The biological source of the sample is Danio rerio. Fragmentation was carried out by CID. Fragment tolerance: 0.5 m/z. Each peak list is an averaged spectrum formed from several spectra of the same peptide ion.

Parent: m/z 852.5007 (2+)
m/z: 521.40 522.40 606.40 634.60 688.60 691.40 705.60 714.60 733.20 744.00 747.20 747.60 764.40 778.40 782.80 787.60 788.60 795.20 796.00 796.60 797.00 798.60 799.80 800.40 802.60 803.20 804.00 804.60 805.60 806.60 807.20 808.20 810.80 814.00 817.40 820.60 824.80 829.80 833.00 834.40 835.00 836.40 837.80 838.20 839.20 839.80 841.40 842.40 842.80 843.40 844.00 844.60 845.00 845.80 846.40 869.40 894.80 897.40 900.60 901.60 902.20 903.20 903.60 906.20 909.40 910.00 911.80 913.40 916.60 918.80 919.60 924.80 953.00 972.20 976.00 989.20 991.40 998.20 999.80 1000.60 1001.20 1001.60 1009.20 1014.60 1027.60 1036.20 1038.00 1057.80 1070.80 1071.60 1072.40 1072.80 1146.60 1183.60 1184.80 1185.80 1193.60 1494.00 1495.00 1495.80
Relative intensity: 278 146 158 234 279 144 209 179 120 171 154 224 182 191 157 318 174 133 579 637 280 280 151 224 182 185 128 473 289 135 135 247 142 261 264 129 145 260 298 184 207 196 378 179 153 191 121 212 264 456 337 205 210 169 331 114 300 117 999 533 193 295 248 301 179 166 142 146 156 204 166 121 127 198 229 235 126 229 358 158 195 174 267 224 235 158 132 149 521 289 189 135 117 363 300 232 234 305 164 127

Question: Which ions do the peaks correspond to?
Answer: 688.60 [y6+] | 900.60 [y8+] | 999.80 [y9+] | 1070.80 [y10+] | 1183.60 [y11+] | 1494.00 [y14+] | 796.00 [y15++] | 521.40 [b5+] | 634.60 [b6+] | 705.60 [b7+] | 804.60 [b8+] | 606.40 [a6+] | 843.40 [parent-H2O++] | 805.60 [b8+ M+1] | 1495.00 [y14+ M+1]

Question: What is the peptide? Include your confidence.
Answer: LPPNVLAVPDLLESVK
Confidence in the match: secure, 99%

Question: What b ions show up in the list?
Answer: b5, b6, b7 and b8.